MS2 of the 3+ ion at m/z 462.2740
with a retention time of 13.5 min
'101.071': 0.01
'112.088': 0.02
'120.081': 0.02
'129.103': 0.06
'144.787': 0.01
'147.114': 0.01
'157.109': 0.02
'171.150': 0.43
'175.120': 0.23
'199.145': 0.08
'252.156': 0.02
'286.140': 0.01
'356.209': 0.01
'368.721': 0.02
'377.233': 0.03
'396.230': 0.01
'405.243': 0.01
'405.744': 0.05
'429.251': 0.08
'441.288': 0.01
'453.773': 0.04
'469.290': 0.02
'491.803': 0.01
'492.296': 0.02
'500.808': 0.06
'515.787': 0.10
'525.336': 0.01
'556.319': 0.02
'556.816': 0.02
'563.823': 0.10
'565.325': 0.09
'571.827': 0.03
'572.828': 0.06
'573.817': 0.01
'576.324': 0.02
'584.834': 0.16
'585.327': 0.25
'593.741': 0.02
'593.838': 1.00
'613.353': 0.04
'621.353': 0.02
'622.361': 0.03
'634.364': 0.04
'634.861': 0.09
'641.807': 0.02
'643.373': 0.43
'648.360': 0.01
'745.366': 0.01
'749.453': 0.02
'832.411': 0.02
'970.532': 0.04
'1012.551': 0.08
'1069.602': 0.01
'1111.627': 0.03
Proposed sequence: VVGEVIRETARR
Chance of being right: 99%
PTMs: none
Calculated mass: 1383.7946 Da
Share of listed intensity explained: 78%
From protein: L-seryl-tRNA(Sec) selenium transferase (selA, A0A1M6J5Z7)
Position in protein: 67-78
Precursor neutral mass: 1383.800 Da
Interpreted peaks:
m/z 112.088: immonium R-NH3
m/z 157.109: y1-H2O
m/z 171.150: a2
m/z 175.120: y1
m/z 199.145: b2
m/z 252.156: y4²⁺
m/z 286.140: internal VGE
m/z 368.721: b7-NH3²⁺
m/z 377.233: b7²⁺
m/z 396.230: y10³⁺
m/z 429.251: y11³⁺
m/z 491.803: y8-H2O²⁺
m/z 492.296: y8-NH3²⁺
m/z 500.808: y8²⁺
m/z 556.319: y9-H2O²⁺
m/z 556.816: y9-NH3²⁺
m/z 565.325: y9²⁺
m/z 584.834: y10-H2O²⁺
m/z 585.327: y10-NH3²⁺
m/z 593.838: y10²⁺
m/z 634.364: y11-H2O²⁺
m/z 634.861: y11-NH3²⁺
m/z 643.373: y11²⁺
m/z 1111.627: y9-H2O

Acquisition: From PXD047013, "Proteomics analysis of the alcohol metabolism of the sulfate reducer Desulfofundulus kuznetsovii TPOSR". The sample was obtained from Desulfofundulus sp. TPOSR. The sample: strain: TPOSR (DSM 110707); genome: GCF_011393055.1; material: cells; treatment: lactate (20 mM) as electron donor; time: mid-exponential phase. Protein digestion was performed with trypsin. Acquisition details: instrument Orbitrap Exploris 480, fragmentation HCD.